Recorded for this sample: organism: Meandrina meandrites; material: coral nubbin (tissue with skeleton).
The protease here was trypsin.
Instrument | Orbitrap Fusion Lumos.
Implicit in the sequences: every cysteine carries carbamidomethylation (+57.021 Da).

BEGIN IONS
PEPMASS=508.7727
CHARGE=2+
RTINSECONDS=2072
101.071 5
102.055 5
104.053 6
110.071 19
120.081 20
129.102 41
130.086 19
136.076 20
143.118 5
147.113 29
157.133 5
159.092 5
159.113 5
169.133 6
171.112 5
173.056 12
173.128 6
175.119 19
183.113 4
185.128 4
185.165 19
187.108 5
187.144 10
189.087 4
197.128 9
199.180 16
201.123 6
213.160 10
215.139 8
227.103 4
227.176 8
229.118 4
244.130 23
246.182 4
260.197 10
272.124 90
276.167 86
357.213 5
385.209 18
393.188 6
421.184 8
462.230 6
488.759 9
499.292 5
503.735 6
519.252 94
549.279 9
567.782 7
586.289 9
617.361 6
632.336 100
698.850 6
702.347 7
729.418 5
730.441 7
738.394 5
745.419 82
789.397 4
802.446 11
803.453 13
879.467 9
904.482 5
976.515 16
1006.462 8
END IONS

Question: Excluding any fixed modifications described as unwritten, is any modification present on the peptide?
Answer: No, nothing to report.

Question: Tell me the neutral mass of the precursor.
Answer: (m/z − 1.00728) × 2 = 1015.531 Da.

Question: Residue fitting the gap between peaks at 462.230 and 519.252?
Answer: The gap equals 57.022 and corresponds to glycine (G), which has a residue mass of 57.021.

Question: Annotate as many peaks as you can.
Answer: y1 (175.119), y2 (276.167), y4 (462.230), y5 (519.252), y6 (632.336), y7 (745.419), b2 (173.056), b3 (272.124), b4 (385.209), a3 (244.130), a4 (357.213), int LG-CO (143.118), int LG (171.112), int VL-CO (185.165), int LL-CO (199.180), int VL (213.160), int LL (227.176)

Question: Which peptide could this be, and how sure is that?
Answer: DGVLLGADTR - very strong, 98%

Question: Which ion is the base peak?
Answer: The m/z 632.336 peak is y6, meaning the last 6 residues (LGADTR), charge 1+.